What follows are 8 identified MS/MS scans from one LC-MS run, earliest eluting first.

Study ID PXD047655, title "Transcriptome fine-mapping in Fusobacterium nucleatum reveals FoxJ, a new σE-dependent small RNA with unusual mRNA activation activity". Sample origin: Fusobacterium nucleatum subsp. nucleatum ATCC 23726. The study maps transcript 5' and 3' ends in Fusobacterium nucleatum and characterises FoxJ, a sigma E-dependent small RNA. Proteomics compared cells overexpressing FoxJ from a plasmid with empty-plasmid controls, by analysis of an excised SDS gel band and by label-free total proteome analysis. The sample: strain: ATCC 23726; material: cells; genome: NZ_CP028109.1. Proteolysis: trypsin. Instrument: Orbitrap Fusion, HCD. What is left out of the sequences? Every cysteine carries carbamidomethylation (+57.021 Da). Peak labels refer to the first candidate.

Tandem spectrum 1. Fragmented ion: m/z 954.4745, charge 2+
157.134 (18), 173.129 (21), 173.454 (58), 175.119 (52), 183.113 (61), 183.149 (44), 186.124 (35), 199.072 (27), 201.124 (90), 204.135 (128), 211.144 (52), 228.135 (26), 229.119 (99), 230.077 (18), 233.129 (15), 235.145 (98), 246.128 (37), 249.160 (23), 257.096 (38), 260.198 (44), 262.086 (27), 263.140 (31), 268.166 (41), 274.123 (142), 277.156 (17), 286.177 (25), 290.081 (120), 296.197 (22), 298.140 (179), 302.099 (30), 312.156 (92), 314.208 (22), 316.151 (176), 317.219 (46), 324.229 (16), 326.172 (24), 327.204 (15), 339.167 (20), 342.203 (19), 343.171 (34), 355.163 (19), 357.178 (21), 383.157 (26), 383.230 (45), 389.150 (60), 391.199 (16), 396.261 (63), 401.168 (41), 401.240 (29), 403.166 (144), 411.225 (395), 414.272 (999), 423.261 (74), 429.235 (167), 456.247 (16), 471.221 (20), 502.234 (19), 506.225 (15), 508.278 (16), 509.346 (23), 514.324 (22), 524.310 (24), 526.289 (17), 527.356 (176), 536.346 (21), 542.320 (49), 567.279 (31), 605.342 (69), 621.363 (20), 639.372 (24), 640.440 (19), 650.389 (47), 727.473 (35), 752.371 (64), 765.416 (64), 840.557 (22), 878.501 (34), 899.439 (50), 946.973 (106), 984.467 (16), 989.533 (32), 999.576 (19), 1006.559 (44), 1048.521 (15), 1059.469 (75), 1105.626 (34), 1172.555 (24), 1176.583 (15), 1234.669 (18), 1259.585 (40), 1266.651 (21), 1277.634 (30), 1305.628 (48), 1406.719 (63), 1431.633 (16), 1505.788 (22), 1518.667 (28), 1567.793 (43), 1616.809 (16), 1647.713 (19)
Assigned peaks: 260.198 = y2 +LK | 423.261 = y3 +Y | 536.346 = y4 +I | 650.389 = y5 +N | 765.416 = y6 +D | 878.501 = y7 +I | 1006.559 = y8 +Q | 1105.626 = y9 +V | 1234.669 = y10 +E | 1406.719 = y12 +GD | 1505.788 = y13 +V | 274.123 = b2 +IC | 403.166 = b3 +E | 502.234 = b4 +V | 989.533 = y8-NH3 | 1616.809 = y14-H2O | 246.128 = a2
Candidate: ICEVGDEVQIDNIYLK
Confidence: very likely
Bonds covered: 12 of 15

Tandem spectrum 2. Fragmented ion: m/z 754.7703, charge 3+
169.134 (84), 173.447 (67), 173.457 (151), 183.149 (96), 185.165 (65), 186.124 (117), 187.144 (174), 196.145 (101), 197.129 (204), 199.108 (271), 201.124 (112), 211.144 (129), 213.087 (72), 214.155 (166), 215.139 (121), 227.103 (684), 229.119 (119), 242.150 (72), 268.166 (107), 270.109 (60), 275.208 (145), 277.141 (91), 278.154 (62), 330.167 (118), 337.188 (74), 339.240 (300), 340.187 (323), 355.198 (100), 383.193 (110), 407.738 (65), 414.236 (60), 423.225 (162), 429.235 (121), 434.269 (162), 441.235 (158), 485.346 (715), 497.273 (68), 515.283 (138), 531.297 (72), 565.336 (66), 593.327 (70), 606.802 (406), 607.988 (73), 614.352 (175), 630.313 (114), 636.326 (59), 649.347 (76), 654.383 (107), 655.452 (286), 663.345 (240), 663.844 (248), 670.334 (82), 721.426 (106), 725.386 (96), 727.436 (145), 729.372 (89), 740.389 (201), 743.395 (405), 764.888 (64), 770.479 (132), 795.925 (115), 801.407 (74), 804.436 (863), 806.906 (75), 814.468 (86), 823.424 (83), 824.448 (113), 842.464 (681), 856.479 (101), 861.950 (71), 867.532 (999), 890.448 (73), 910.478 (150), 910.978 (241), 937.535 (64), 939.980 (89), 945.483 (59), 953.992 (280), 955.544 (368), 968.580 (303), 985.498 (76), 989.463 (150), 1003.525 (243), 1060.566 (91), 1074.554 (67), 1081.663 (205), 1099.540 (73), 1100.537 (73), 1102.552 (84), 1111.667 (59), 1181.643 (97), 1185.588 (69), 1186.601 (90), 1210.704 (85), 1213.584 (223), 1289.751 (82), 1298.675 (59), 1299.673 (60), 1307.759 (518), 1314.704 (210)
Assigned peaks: 275.208 = y2 +KK | 485.346 = y4 +PL | 655.452 = y6 +GL | 770.479 = y7 +D | 867.532 = y8 +P | 434.269 = y8 2+ | 968.580 = y9 +T | 1081.663 = y10 +L | 1210.704 = y11 +E | 1307.759 = y12 +P | 654.383 = y12 2+ | 229.119 = b2 +VE | 414.236 = b4 +GK | 515.283 = b5 +T | 630.313 = b6 +D | 743.395 = b7 +L | 842.464 = b8 +V | 955.544 = b9 +I | 1181.643 = b11 +PE | 804.436 = b15 2+ | 1289.751 = y12-H2O | 199.108 = b4-NH3 2+ | 497.273 = b5-H2O | 725.386 = b7-H2O | 824.448 = b8-H2O | 937.535 = b9-H2O | 795.925 = b15-NH3 2+ | 201.124 = a2 | 814.468 = a8 | 183.149 = internal IP-CO | 186.124 = internal GK | 187.144 = internal LT-CO | 197.129 = internal LT-H2O | 211.144 = internal IP | 213.087 = internal PD | 215.139 = internal LT | 227.103 = internal PE | 268.166 = internal GLP | 270.109 = internal PDG | 330.167 = internal TDL | 339.240 = internal PLK | 340.187 = internal IPE | 383.193 = internal PDGL | 429.235 = internal TDLV | 441.235 = internal PELT | 593.327 = internal PDGLPL
Candidate: VEGKTDLVIPELTPDGLPLKK
Confidence: near certain
Bonds covered: 15 of 20

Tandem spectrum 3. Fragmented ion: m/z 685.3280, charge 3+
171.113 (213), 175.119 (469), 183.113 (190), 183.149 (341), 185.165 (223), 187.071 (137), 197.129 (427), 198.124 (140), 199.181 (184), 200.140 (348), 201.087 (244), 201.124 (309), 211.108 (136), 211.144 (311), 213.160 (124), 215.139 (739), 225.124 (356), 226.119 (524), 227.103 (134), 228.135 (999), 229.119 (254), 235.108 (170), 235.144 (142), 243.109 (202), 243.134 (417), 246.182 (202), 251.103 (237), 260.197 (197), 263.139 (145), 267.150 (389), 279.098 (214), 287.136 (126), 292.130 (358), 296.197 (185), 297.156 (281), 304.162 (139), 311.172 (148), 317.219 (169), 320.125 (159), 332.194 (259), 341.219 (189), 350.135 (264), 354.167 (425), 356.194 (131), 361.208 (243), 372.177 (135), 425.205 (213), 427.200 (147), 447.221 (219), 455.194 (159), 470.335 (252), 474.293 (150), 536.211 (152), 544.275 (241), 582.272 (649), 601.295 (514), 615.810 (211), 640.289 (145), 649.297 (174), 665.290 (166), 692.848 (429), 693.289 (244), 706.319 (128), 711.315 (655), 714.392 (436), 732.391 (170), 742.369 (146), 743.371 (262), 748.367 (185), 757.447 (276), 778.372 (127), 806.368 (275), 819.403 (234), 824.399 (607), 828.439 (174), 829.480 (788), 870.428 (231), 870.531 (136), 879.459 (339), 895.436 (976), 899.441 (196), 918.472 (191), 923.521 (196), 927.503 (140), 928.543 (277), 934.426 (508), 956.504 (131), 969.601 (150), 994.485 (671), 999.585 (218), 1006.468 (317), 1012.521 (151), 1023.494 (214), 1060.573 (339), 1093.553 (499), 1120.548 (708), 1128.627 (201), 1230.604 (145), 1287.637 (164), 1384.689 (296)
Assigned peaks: 175.119 = y1 +R | 304.162 = y2 +E | 582.272 = y4 +FM | 711.315 = y5 +E | 824.399 = y6 +L | 895.436 = y7 +A | 1023.494 = y8 +Q | 1120.548 = y9 +P | 693.289 = b5 | 806.368 = b6 +L | 934.426 = b7 +Q | 287.136 = y2-NH3 | 1006.468 = y8-NH3 | 1230.604 = y10-H2O | 742.369 = b6-CH4SO | 870.428 = b7-CH4SO | 267.150 = a2 | 665.290 = a5 | 778.372 = a6 | 297.156 = internal PQA
Candidate: FFM[Oxidation]NHLQPQALEFMER
Confidence: near certain
Bonds covered: 10 of 15
Likely interfering peptide: INIIDTPGHVDFTVEVER (3+), giving 228.135 = b2 | 341.219 = b3 | 732.391 = y6 | 879.459 = y7 | 994.485 = y8 | 1093.553 = y9 | 1287.637 = y11 | 1384.689 = y12

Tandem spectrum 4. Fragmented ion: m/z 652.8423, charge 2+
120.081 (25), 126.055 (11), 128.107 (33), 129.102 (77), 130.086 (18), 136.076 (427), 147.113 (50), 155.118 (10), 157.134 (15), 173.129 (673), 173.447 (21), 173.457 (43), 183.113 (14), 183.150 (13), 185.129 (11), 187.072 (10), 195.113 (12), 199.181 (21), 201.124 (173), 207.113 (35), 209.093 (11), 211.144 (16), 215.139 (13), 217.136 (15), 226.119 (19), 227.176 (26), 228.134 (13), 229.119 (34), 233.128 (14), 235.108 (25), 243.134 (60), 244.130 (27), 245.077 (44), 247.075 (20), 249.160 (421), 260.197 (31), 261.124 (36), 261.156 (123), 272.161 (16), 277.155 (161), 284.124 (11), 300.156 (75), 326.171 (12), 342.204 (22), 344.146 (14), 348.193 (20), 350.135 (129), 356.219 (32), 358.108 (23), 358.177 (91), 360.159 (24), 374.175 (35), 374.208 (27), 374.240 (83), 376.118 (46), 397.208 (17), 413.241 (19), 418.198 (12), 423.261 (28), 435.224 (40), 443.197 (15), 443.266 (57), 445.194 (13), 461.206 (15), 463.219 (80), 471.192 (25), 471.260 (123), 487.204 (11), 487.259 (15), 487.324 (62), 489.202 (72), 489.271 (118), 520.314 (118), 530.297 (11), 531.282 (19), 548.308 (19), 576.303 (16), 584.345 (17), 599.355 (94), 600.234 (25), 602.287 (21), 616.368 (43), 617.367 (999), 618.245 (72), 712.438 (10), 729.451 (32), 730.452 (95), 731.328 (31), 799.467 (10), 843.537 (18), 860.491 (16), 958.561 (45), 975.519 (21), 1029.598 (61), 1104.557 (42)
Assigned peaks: 147.113 = y1 +K | 261.156 = y2 +N | 374.240 = y3 +I | 487.324 = y4 +I | 616.368 = y5 +E | 729.451 = y6 +L | 860.491 = y7 +M | 975.519 = y8 +D | 1104.557 = y9 +E | 201.124 = b2 +TV | 445.194 = b4 +ED | 129.102 = y1-H2O | 130.086 = y1-NH3 | 244.130 = y2-NH3 | 183.113 = b2-H2O | 173.129 = a2 | 344.146 = internal VED | 356.219 = internal LEI | 358.108 = internal EDM-H2O | 360.159 = internal DML | 374.175 = internal MLE | 376.118 = internal EDM | 487.259 = internal MLEI | 489.202 = internal EDML
Candidate: TVEDMLEIINK
Confidence: near certain
Bonds covered: 9 of 10
Likely interfering peptide: IYADIIPPYLK (2+), giving 260.197 = y2 | 277.155 = b2 | 348.193 = b3 | 423.261 = y3 | 463.219 = b4 | 520.314 = y4 | 576.303 = b5 | 617.367 = y5 | 730.452 = y6 | 843.537 = y7 | 958.561 = y8 | 1029.598 = y9

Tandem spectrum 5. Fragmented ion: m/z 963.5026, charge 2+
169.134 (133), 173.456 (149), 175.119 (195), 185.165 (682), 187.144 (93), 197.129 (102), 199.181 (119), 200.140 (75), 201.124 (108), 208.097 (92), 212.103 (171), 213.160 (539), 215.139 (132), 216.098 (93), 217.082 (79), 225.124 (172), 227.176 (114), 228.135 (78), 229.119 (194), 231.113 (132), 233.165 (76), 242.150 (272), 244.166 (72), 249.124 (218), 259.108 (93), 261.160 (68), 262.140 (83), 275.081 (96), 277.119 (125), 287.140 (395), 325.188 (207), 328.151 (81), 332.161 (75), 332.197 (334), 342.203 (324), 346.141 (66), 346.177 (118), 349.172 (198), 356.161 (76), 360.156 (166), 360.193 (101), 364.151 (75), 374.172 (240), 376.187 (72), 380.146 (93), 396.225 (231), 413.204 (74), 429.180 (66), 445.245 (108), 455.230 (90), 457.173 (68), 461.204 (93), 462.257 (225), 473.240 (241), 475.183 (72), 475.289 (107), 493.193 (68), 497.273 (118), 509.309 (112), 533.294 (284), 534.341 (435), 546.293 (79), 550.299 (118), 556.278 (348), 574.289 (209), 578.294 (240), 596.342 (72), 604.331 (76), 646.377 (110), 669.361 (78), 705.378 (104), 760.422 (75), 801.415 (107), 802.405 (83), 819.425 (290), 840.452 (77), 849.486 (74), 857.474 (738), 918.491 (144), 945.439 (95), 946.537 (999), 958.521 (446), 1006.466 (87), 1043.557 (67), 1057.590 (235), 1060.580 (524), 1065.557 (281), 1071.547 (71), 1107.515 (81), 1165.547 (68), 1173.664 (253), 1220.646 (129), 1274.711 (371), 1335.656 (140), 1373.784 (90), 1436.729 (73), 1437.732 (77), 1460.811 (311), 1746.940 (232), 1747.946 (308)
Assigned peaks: 175.119 = y1 +R | 534.341 = y4 +FIV | 849.486 = y7 +SID | 946.537 = y8 +P | 1060.580 = y9 +N | 1173.664 = y10 +L | 1274.711 = y11 +T | 1373.784 = y12 +V | 1460.811 = y13 +S | 1043.557 = y9-NH3
Candidate: [Acetyl]-M[Oxidation]IYSVTLNPSIDFIVR
Confidence: near certain
Bonds covered: 9 of 15
Likely interfering peptide: IVEFTDYVTPNLALSDK (2+), giving 213.160 = b2 | 262.140 = y2 | 342.203 = b3 | 349.172 = y3 | 462.257 = y4 | 533.294 = y5 | 646.377 = y6 | 760.422 = y7 | 857.474 = y8 | 958.521 = y9 | 1057.590 = y10 | 1220.646 = y11 | 1436.729 = y13

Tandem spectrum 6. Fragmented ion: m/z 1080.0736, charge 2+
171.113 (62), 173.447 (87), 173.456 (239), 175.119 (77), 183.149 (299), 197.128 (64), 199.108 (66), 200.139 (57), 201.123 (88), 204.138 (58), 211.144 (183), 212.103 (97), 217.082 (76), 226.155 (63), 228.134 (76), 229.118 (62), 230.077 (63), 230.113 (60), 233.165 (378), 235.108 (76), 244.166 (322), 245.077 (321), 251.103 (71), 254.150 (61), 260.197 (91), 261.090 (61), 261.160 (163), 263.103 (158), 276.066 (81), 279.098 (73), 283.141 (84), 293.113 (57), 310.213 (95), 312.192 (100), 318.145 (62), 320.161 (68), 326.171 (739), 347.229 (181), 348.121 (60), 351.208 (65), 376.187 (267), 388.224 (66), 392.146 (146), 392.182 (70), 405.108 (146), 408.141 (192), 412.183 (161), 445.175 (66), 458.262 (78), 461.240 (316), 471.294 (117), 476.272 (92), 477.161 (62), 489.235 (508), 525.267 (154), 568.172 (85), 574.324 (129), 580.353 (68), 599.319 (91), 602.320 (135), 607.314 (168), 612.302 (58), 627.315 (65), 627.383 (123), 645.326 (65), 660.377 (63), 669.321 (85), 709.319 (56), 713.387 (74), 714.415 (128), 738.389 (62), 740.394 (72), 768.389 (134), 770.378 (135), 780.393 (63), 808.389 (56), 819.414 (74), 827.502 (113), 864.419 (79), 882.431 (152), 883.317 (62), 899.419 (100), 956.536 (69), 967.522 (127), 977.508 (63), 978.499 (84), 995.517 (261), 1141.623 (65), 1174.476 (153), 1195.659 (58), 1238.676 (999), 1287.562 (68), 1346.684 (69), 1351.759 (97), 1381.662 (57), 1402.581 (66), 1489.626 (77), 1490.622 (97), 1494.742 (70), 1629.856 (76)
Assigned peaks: 244.166 = y2 +PK | 471.294 = y5 +GGI | 627.383 = y7 +GV | 714.415 = y8 +S | 827.502 = y9 +L | 956.536 = y10 +E | 1141.623 = y12 +NA | 1238.676 = y13 +P | 1351.759 = y14 +I | 1629.856 = y16 +DY | 320.161 = b3 +VGY | 645.326 = b6 +PID | 808.389 = b7 +Y | 226.155 = y2-H2O | 627.315 = b6-H2O | 780.393 = a7
Candidate: VGYPIDYIPNAELSGVGGIPK
Confidence: near certain
Bonds covered: 12 of 20
Likely interfering peptide: LFDEYSDICDEYMESLK (2+), giving 260.197 = y2 | 261.160 = b2 | 347.229 = y3 | 376.187 = b3 | 476.272 = y4 | 607.314 = y5 | 770.378 = y6 | 899.419 = y7 | 1174.476 = y9 | 1287.562 = y10 | 1402.581 = y11 | 1489.626 = y12

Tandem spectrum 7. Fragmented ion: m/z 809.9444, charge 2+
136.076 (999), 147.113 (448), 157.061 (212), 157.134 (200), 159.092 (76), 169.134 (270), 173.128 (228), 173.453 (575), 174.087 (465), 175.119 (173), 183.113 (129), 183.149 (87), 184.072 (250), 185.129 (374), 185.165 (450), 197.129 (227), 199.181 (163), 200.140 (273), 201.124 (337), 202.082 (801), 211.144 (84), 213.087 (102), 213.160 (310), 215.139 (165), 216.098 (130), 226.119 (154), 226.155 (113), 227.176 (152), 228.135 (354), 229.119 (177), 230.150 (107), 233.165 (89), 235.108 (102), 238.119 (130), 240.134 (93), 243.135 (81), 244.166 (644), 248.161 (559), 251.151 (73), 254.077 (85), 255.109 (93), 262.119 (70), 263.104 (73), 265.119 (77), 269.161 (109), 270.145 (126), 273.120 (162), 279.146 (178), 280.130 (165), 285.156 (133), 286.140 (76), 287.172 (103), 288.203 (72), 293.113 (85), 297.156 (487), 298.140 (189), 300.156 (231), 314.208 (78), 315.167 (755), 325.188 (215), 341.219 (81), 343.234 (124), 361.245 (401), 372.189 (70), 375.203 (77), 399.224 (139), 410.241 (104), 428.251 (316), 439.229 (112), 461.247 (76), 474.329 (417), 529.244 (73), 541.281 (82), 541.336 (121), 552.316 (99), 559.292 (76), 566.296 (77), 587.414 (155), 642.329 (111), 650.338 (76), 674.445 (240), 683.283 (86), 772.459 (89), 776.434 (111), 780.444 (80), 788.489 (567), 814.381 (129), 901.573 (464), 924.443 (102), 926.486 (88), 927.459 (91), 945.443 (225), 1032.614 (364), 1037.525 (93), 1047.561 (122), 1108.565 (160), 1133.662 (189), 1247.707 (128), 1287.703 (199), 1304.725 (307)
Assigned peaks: 147.113 = y1 +K | 248.161 = y2 +T | 361.245 = y3 +L | 474.329 = y4 +L | 587.414 = y5 +L | 674.445 = y6 +S | 788.489 = y7 +N | 901.573 = y8 +I | 1032.614 = y9 +M | 1133.662 = y10 +T | 1247.707 = y11 +N | 1304.725 = y12 +G | 202.082 = b2 +NS | 315.167 = b3 +L | 372.189 = b4 +G | 945.443 = b9 | 230.150 = y2-H2O | 343.234 = y3-H2O | 1287.703 = y12-NH3 | 184.072 = b2-H2O | 297.156 = b3-H2O | 298.140 = b3-NH3 | 814.381 = b8-NH3 | 174.087 = a2 | 287.172 = a3 | 255.109 = internal GNT-H2O | 273.120 = internal GNT | 285.156 = internal LGN | 314.208 = internal SLL | 428.251 = internal INSL
Candidate: NSLGNTMINSLLLTK
Confidence: near certain
Bonds covered: 13 of 14

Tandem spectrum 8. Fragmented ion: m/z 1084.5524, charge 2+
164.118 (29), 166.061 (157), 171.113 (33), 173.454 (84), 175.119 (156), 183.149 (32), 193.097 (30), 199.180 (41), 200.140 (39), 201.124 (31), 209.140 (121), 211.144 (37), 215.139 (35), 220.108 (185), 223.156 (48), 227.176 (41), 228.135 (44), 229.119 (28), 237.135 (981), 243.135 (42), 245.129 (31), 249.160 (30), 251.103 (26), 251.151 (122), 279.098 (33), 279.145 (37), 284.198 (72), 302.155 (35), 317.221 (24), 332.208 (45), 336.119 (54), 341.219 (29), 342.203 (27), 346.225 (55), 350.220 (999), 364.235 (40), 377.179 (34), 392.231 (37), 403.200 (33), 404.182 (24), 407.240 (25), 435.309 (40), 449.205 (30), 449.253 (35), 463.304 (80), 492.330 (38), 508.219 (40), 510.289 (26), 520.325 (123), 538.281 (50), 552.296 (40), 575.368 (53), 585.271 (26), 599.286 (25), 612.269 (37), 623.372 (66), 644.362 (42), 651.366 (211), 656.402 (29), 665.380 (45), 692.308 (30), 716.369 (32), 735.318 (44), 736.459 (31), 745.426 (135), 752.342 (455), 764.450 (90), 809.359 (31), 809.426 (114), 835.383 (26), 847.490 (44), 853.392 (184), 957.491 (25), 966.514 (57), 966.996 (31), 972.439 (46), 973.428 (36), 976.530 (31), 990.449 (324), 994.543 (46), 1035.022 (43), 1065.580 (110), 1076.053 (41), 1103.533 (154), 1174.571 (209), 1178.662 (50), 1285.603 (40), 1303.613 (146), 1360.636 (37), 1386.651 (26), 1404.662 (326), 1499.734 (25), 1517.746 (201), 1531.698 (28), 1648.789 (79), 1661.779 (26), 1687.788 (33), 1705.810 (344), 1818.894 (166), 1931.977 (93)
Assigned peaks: 175.119 = y1 +R | 377.179 = y3 +SD | 508.219 = y4 +M | 752.342 = y6 +PF | 853.392 = y7 +T | 990.449 = y8 +H | 1103.533 = y9 +I | 1174.571 = y10 +A | 1303.613 = y11 +E | 1404.662 = y12 +T | 1517.746 = y13 +L | 1648.789 = y14 +M | 1705.810 = y15 +G | 1818.894 = y16 +L | 1931.977 = y17 +L | 1035.022 = y18 2+ +H | 237.135 = b2 +VH | 350.220 = b3 +L | 463.304 = b4 +L | 520.325 = b5 +G | 651.366 = b6 +M | 764.450 = b7 +L | 994.543 = b9 +TE | 1065.580 = b10 +A | 1178.662 = b11 +I | 735.318 = y6-NH3 | 835.383 = y7-H2O | 972.439 = y8-H2O | 973.428 = y8-NH3 | 1285.603 = y11-H2O | 1386.651 = y12-H2O | 1499.734 = y13-H2O | 1687.788 = y15-H2O | 957.491 = y17-H2O 2+ | 332.208 = b3-H2O | 847.490 = b8-H2O | 976.530 = b9-H2O | 209.140 = a2 | 435.309 = a4 | 492.330 = a5 | 623.372 = a6 | 736.459 = a7 | 1076.053 = precursor-NH3 2+ | 171.113 = internal LG | 199.180 = internal LL-CO | 215.139 = internal LT | 223.156 = internal HL-CO | 227.176 = internal LL | 245.129 = internal PF | 251.151 = internal HL | 284.198 = internal LLG | 302.155 = internal LGM | 364.235 = internal HLL | 403.200 = internal GMLT | 449.253 = internal IHTP
Candidate: VHLLGMLTEAIHTPFMSDR
Confidence: near certain
Bonds covered: 16 of 18